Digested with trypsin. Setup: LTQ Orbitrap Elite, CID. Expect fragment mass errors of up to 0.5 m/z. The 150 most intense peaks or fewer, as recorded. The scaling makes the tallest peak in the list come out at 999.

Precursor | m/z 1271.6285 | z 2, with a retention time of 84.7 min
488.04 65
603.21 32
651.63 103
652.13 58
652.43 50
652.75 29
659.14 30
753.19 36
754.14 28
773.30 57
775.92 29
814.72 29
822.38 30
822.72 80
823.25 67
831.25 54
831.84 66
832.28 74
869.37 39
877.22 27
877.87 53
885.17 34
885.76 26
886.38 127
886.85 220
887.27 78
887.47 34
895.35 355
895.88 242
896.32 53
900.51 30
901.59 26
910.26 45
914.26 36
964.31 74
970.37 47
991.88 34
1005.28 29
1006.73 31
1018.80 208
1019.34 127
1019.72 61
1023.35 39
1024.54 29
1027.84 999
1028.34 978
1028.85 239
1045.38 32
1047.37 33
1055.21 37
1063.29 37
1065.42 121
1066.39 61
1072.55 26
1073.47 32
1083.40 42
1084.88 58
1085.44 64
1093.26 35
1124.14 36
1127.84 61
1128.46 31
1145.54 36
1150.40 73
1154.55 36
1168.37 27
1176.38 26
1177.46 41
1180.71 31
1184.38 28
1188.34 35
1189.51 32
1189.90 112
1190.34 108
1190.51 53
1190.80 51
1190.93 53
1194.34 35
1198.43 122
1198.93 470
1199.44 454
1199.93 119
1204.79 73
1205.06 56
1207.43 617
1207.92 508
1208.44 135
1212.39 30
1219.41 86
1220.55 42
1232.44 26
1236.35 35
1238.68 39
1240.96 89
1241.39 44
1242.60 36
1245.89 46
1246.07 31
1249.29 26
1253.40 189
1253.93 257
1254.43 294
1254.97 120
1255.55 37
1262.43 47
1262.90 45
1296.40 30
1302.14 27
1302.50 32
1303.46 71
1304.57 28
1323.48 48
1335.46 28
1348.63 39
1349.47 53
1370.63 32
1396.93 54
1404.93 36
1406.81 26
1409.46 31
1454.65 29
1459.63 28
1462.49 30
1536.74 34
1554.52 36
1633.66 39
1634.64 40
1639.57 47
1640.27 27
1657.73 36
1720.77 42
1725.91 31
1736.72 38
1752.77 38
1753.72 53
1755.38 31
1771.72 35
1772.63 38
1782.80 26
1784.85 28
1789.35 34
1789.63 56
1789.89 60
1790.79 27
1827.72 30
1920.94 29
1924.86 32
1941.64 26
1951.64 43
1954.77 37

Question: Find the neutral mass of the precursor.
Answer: 2541.242 Da, where the mass equals 2 times (m/z − 1.00728).

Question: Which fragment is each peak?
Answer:
- 603.21: y5
- 773.30: y7 +GL
- 886.38: y8 +L
- 1072.55: y9 +W
- 1219.41: y10 +F
- 1348.63: y11 +E
- 1633.66: y13 +RE
- 1789.89: y14 +R
- 895.35: y14^2+
- 753.19: b8
- 1065.42: b10 +RR
- 1194.34: b11 +E
- 1323.48: b12 +E
- 1027.84: b18^2+
- 1198.93: b21^2+ +NLN
- 869.37: y8-NH3
- 1459.63: y12-H2O
- 1047.37: b10-H2O
- 1176.38: b11-H2O
- 1177.46: b11-NH3
- 1752.77: b15-NH3
- 1066.39: b10 M+1
- 1220.55: y10 M+1
- 1634.64: y13 M+1
- 1790.79: y14 M+1

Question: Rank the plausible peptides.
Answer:
  AYAAGFGDRREEFWLGLDNLNK	very high, 99%

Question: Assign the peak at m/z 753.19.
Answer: m/z: 753.19 | Ion: b8 | Description: the first 8 residues (AYAAGFGD), charge 1+

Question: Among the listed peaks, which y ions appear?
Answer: y5, y7, y8, y9, y10, y11, y13 and y14.

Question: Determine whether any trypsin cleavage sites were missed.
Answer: 2, on the C-terminal side of R9 and R10.